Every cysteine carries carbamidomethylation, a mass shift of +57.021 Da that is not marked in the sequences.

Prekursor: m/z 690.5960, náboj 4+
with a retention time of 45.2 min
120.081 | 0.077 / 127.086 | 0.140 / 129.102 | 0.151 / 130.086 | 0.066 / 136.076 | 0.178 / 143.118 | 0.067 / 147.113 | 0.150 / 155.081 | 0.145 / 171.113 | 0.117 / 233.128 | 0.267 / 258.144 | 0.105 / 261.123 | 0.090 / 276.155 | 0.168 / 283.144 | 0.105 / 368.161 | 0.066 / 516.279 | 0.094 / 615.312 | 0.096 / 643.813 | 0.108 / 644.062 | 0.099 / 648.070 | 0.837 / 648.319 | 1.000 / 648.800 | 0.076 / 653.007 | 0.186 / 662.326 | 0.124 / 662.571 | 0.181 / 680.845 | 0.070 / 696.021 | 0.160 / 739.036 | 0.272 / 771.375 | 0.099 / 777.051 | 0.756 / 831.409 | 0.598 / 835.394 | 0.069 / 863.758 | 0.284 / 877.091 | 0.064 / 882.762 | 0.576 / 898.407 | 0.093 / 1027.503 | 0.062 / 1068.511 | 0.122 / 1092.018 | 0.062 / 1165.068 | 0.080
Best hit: LGPYNEELRAQQEAEAAQRLSEEK 0.99
PTMs: none
Mass error: +1.0 ppm
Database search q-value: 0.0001
Organism: Mus musculus
Neutral mass: 2758.355 Da
Order not shown by the fragments: R9-E15, A16-E22
Peak assignments: {"internal GP-CO": 127.086, "y1-H2O": 129.102, "y1-NH3": 130.086, "imm(Y)": 136.076, "a2": 143.118, "y1": 147.113, "internal GP": 155.081, "b2": 171.113, "internal PY-CO": 233.128, "y2-H2O": 258.144, "internal PY": 261.123, "y2": 276.155, "y9(2+)": 516.279, "y16(3+)": 615.312, "y22(4+)": 648.070, "y22(4+) M+1": 648.319, "y17(3+)": 653.007, "y23(4+)": 662.326, "y23(4+) M+1": 662.571, "y18(3+)": 696.021, "y19(3+)": 739.036, "y20(3+)": 777.051, "y21(3+)": 831.409, "y22(3+)": 863.758, "y23(3+)": 882.762, "y20(2+)": 1165.068}

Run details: Organisms in this study: Homo sapiens and Mus musculus. Cleaved with trypsin. For these spectra the fragmentation method was HCD.